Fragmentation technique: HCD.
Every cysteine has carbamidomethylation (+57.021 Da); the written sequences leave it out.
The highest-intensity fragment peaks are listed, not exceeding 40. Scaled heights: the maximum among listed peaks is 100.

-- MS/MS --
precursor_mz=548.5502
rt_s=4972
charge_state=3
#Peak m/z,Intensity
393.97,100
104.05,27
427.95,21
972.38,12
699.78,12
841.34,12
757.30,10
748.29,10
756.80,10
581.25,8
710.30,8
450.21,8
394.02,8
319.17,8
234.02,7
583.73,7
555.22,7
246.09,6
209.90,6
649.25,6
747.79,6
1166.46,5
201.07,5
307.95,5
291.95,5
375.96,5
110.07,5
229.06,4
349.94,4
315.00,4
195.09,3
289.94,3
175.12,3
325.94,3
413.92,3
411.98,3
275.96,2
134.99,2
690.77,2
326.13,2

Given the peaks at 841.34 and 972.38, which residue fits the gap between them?
Subtraction gives 131.04, which matches the residue mass of methionine (M) (131.04).

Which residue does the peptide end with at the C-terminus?
R, arginine.

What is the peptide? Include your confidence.
MNTMGHMMEMMGSR (prob. 99%)

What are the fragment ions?
imm M 104.05
imm H 110.07
y1 175.12
int. GH 195.09
b2-NH3 229.06
b2 246.09
y3 319.17
int. MGH 326.13
y4 450.21
y9^2 555.22
y5 581.25
y10^2 583.73
y11^2 649.25
y12-H2O^2 690.77
y12^2 699.78
y6 710.30
y13-H2O^2 747.79
y13-NH3^2 748.29
y13^2 756.80
y13^2 M+1 757.30
y7 841.34
y8 972.38
y10 1166.46